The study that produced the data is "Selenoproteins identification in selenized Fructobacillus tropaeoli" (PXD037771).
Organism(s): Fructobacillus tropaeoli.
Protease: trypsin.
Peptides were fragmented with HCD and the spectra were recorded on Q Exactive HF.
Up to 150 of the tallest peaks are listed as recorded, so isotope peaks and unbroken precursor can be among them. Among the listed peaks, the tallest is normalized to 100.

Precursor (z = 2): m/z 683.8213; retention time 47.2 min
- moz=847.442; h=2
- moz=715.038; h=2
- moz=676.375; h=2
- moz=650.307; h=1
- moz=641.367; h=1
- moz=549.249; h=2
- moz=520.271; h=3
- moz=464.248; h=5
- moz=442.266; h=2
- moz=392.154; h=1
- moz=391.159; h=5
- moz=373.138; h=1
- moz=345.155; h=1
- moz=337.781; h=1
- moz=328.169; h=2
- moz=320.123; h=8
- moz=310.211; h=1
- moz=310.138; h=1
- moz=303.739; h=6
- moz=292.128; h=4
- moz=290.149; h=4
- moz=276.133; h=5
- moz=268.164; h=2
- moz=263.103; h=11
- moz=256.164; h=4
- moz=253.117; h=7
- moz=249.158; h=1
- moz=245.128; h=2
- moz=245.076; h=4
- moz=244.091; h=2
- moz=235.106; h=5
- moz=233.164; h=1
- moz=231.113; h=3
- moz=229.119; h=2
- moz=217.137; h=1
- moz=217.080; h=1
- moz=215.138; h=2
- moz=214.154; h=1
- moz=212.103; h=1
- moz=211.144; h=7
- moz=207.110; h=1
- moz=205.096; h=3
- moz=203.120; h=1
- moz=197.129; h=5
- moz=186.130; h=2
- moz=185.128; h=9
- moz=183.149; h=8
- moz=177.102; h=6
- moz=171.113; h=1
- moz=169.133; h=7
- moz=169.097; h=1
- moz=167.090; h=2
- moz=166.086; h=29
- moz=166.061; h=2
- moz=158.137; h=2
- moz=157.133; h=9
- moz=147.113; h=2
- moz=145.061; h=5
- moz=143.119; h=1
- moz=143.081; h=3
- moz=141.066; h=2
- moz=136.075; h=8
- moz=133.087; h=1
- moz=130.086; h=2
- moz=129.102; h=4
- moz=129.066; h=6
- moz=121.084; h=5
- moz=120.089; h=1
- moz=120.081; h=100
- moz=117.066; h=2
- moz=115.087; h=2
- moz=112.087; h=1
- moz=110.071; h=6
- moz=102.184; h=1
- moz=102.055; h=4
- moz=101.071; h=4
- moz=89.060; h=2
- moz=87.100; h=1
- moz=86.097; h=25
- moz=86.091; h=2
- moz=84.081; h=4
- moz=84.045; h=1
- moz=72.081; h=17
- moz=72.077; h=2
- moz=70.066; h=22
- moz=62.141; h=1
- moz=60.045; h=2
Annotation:
| m/z | ion |
|---|---|
| 166.086 | y1 +F |
| 253.117 | y2 +S |
| 310.138 | y3 +G |
| 520.271 | y5 +PI |
| 676.375 | y6 +R |
| 847.442 | y8 +GN |
| 129.066 | b2 +AG |
| 276.133 | b3 +F |
| 391.159 | b4 +D |
| 235.106 | y2-H2O |
| 292.128 | y3-H2O |
| 549.249 | b11-NH3++ |
| 101.071 | a2 |
| 117.066 | int GS-CO |
| 143.119 | int IG-CO |
| 145.061 | int GS |
| 171.113 | int IG |
| 177.102 | int GF-CO |
| 183.149 | int PI-CO |
| 205.096 | int GF |
| 211.144 | int PI |
| 217.080 | int DE-CO |
| 245.076 | int DE |
| 263.103 | int FD |
| 268.164 | int PIG |
| 320.123 | int GFD |
| 328.169 | int GNR |
| 60.045 | imm(S) |
| 70.066 | imm(P) |
| 84.045 | imm(E-H2O) |
| 86.097 | imm(L/I) |
| 102.055 | imm(E) |
| 112.087 | imm(R-NH3) |
| 120.081 | imm(F) |
| 87.100 | imm(L/I) isotope |
| 121.084 | imm(F) isotope |
| 167.090 | y1 isotope |
Best hit: AGFDEGNRPIGSF, probability 99%
Modifications: none
Precursor mass error: -2.4 ppm
Backbone bonds with an ion: 9 of 12
From protein: ATP-binding subunit ClpA (ClpA) (FTRO_0080070, A0A3F3H4L1)
Protein's organism: Fructobacillus tropaeoli
Termini: one end was not made by the enzyme